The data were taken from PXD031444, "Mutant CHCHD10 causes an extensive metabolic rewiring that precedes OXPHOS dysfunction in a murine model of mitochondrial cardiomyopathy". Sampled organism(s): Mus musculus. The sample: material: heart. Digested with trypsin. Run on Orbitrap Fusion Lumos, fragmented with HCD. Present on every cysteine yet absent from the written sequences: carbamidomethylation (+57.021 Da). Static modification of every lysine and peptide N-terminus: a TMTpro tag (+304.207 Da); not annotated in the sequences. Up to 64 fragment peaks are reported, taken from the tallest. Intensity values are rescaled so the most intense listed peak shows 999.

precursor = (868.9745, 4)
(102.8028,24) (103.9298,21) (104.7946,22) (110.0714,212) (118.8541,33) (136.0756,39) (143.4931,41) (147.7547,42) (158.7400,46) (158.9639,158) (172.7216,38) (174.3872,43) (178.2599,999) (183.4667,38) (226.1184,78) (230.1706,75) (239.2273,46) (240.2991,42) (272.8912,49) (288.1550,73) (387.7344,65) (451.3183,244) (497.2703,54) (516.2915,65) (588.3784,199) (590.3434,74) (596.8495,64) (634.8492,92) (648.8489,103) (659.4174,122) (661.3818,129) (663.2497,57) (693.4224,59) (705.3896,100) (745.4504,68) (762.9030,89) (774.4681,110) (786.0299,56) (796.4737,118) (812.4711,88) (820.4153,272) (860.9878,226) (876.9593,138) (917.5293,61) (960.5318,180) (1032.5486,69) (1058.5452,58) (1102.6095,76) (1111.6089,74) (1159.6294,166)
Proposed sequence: VADALAN[Deamidated]AAGHLDDLPGALSALSDLHAHK
Estimated probability: 98%
Other possibilities: n/a
Modified residues: deamidation on N7; Calculated mass: 3471.8607 Da; Precursor error: +2.3 ppm; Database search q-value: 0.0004; Measured neutral mass: 3471.869 Da; Stretches of unproven order: V1-D3, A6-N7, P16-L22, S23-L25
Fragment ions:
| m/z | ion |
|---|---|
| 451.32 | y1 |
| 588.38 | y2 |
| 659.42 | y3 |
| 796.47 | y4 |
| 1111.61 | y7 |
| 860.99 | y14++ |
| 917.53 | y15++ |
| 1032.55 | y17++ |
| 590.34 | b3 |
| 661.38 | b4 |
| 774.47 | b5 |
| 960.53 | b7 |
| 1102.61 | b9 |
| 1159.63 | b10 |
| 648.85 | b11++ |
| 705.39 | b12++ |
| 762.90 | b13++ |
| 820.42 | b14++ |
| 876.96 | b15++ |
| 226.12 | PGA internal |
| 497.27 | PGALSA internal |
| 110.07 | Imm-H |